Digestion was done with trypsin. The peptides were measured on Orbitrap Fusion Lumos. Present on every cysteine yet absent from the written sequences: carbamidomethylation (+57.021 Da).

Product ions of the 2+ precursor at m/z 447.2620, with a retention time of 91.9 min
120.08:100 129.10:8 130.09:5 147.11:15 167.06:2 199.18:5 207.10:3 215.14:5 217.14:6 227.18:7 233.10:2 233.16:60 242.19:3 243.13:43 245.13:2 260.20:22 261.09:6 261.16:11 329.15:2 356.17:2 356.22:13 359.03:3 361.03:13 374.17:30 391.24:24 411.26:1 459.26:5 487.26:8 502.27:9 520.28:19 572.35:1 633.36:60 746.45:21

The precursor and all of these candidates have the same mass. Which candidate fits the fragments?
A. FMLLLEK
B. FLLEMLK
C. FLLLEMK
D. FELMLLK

B

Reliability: 99%
Fragment assignments:
147.11	y1
260.20	y2
391.24	y3
520.28	y4
633.36	y5
746.45	y6
261.16	b2
129.10	y1-18
130.09	y1-17
242.19	y2-18
502.27	y4-18
233.16	a2
199.18	int LL-28
215.14	int LE-28
217.14	int ML-28
227.18	int LL
233.10	int EM-28
243.13	int LE
245.13	int ML
261.09	int EM
356.17	int LEM-18
356.22	int LLE
374.17	int LEM
487.26	int LLEM
120.08	immonium F